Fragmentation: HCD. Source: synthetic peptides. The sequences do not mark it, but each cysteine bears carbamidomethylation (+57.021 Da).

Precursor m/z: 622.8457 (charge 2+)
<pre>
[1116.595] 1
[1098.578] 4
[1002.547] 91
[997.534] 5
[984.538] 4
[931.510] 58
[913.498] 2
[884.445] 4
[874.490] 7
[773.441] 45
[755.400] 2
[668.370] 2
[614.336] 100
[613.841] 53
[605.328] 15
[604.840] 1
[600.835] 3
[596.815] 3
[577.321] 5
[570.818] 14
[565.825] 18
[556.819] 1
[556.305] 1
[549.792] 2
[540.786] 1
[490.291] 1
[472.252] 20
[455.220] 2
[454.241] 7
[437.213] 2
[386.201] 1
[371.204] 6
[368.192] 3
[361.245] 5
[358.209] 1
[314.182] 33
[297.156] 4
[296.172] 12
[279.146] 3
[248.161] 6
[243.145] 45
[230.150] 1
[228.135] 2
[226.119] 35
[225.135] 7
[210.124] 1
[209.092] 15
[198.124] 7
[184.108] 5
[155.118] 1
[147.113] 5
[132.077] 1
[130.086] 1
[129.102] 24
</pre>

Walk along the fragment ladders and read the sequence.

Given a precursor m/z of 622.8457 and a charge of 2+, the neutral mass equals 1243.677 Da.

y ions read from the C-terminal end; the starting point is water plus a proton (19.018):
y1 147.113: +128.095 = K
y2 248.161: +101.048 = T
y3 361.245: +113.084 = L/I
y4 490.291: +129.046 = E
y5 577.321: +87.030 = S
y7 773.441: +196.120 = a gap, perhaps P + V
y8 874.490: +101.049 = T
y9 931.510: +57.020 = G
y10 1002.547: +71.037 = A
What remains between the final y ion and the whole peptide (MH+)? 242.14 = a gap, perhaps E + L/I, or K + N

b series, read from the N-terminus, beginning at a proton (1.007):
b2 243.145: +242.138 = a gap, perhaps E + L/I, or K + N
b3 314.182: +71.037 = A
b4 371.204: +57.022 = G
b5 472.252: +101.048 = T
b7 668.370: +196.118 = a gap, perhaps P + V
b8 755.400: +87.030 = S
b9 884.445: +129.045 = E
b10 997.534: +113.089 = L/I
b11 1098.578: +101.044 = T
Last b -> MH+ - H2O (whole peptide): 128.10 = K

Sequence with mass gaps: [gap 242.138]AGT[gap 196.118]SELTK. Read L as L or I.

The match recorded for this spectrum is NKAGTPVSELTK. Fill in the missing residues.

242.138: NK, 242.138 by calculation
196.118: PV, 196.121 by calculation
Its calculated mass is 1243.677 Da, and the precursor gives 1243.677.

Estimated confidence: 99%
Fragment matches: 614.336: p-NH3++; 1002.547: y10; 931.510: y9; 613.841: p-H2O++; 243.145: b2; 773.441: y7; 226.119: b2-NH3; 314.182: b3; 129.102: y1-H2O; 472.252: b5; 565.825: y11++; 296.172: b3-H2O; 225.135: b2-H2O; 874.490: y8; 454.241: b5-H2O; 248.161: y2; 371.204: b4; 147.113: y1; 577.321: y5; 997.534: b10; 361.245: y3; 984.538: y10-H2O; 297.156: b3-NH3; 884.445: b9; 1098.578: b11; 549.792: b11++; 913.498: y9-H2O; 668.370: b7; 755.400: b8; 455.220: b5-NH3; 556.819: y11-H2O++; 230.150: y2-H2O; 490.291: y4; 130.086: y1-NH3; 358.209: int(KAGT); 540.786: b11-H2O++